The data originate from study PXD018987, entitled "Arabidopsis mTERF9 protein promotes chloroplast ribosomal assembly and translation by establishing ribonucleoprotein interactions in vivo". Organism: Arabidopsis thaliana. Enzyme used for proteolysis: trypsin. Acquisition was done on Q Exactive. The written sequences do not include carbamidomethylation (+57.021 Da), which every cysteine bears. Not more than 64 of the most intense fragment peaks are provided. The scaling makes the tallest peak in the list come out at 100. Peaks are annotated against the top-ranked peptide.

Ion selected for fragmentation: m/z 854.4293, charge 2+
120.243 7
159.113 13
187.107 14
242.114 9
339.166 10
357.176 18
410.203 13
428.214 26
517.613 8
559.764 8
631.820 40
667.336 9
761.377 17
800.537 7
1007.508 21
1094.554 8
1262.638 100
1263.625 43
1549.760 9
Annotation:
| m/z | ion |
|---|---|
| 1007.508 | y10 |
| 1094.554 | y11 +S |
| 1262.638 | y13 +PA |
| 631.820 | y13^2+ |
| 667.336 | y14^2+ +A |
| 761.377 | y16^2+ +TS |
| 187.107 | b2 +SV |
| 357.176 | b4-18 |
| 428.214 | b5-18 |
| 159.113 | a2 |
Best candidate: SVTSAPASGTSSSSKTPR - 0.90
PTMs: none
Formula: C68H118N22O29
Calculated monoisotopic mass: 1706.8435 Da
Error: +0.3 ppm
Explained intensity: 70%
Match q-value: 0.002
Peptide ends: one end was not made by the enzyme
Order not fixed by the main ion series: S1-V2, T3-S4, P6-A7, G9-R18